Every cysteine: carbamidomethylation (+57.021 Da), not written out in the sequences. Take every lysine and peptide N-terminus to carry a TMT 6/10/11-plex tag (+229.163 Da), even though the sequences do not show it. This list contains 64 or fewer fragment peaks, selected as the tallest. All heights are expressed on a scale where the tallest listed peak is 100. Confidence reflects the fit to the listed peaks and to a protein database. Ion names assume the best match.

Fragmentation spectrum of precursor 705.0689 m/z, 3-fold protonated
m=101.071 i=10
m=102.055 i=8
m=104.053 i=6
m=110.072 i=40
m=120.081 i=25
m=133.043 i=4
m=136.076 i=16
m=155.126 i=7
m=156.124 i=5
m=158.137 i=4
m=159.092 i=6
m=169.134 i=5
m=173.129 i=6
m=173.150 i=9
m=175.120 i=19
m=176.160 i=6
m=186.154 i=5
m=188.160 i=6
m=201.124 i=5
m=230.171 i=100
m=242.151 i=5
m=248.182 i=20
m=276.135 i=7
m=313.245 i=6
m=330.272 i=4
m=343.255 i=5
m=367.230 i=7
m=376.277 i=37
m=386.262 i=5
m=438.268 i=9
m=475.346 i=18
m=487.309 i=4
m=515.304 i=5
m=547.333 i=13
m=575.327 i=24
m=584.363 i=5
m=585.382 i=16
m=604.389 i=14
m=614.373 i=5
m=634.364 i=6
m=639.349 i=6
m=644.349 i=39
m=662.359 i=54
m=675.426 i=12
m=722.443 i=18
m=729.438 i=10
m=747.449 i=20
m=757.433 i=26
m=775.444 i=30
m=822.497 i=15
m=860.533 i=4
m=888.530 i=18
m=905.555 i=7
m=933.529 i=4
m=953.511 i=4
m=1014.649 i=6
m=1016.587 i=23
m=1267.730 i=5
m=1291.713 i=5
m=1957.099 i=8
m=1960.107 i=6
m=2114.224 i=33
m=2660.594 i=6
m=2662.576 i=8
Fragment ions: 376.277 y1 | 475.346 y2 | 604.389 y3 | 675.426 y4 | 822.497 y5 | 367.230 b1 | 438.268 b2 | 575.327 b3 | 662.359 b4 | 775.444 b5 | 888.530 b6 | 1016.587 b7 | 1291.713 b9 | 933.529 y6-NH3 | 644.349 b4-H2O | 757.433 b5-H2O | 547.333 a3 | 634.364 a4 | 747.449 a5 | 860.533 a6 | 173.129 internal SI-CO | 201.124 internal SI | 242.151 internal LQ | 276.135 internal QF | 101.071 Imm-Q | 102.055 Imm-E | 110.072 Imm-H | 120.081 Imm-F | 230.171 whole tag
Best hit: HAHSILQFQFAEVK, probability 0.99
Calculated monoisotopic mass: 2112.1886 Da
Intensity explained: 67%
Backbone bonds with an ion: 12 of 13
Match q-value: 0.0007
Taxon: Homo sapiens
Observed mass: 2112.185 Da
Residues whose order the peaks leave open: F8-Q9

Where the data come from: Sample origin: Homo sapiens. Experimental condition: strain: iPSC line with NKX2-1 GFP and SFTPC tdTomato reporters; material: iPSC-derived alveolar epithelial type 2 cells; genotype: doxycycline-inducible KRAS G12D in AAVS1; extract: whole proteome; tmt mix: doxycycline vs vehicle. Proteins were subjected to digestion with trypsin. Instrument used: Q Exactive HF-X. Note that fragments of known charge are reported as if singly charged.